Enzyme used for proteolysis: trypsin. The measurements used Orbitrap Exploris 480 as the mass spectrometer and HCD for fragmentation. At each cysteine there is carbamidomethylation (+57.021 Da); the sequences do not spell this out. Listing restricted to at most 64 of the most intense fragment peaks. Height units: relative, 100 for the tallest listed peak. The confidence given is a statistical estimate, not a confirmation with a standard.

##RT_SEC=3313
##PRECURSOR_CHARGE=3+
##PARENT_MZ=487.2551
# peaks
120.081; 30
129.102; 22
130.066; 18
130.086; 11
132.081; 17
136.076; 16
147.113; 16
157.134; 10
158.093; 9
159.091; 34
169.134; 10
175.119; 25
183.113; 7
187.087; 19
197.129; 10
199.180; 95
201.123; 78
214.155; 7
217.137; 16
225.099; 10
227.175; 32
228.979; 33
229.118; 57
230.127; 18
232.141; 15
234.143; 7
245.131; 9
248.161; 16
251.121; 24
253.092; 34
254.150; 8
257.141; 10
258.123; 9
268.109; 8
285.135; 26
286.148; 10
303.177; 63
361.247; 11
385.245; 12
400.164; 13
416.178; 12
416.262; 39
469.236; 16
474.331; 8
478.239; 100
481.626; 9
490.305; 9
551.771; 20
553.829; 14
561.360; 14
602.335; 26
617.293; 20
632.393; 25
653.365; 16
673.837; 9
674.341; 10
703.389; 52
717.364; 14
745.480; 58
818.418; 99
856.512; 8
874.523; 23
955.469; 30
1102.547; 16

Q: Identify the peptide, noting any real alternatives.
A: LLMFHDTWIAGR (high, 99%)

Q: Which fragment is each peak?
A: 175.119 [y1+ +R]; 232.141 [y2+ +G]; 303.177 [y3+ +A]; 416.262 [y4+ +I]; 602.335 [y5+ +W]; 703.389 [y6+ +T]; 818.418 [y7+ +D]; 955.469 [y8+ +H]; 478.239 [y8++]; 1102.547 [y9+ +F]; 551.771 [y9++]; 617.293 [y10++ +M]; 673.837 [y11++ +L]; 227.175 [b2+ +LL]; 158.093 [y1-NH3+]; 286.148 [y3-NH3+]; 469.236 [y8-H2O++]; 199.180 [a2+]; 217.137 [internal-LM-CO]; 225.099 [internal-HD-CO]; 245.131 [internal-LM]; 253.092 [internal-HD]; 257.141 [internal-FH-CO]; 285.135 [internal-FH]; 400.164 [internal-FHD]; 416.178 [internal-MFH]; 120.081 [F immonium]; 159.091 [W immonium]; 674.341 [y11++ 13C]

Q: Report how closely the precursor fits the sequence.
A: That is an error of -0.5 ppm, since the calculated m/z is 487.2553.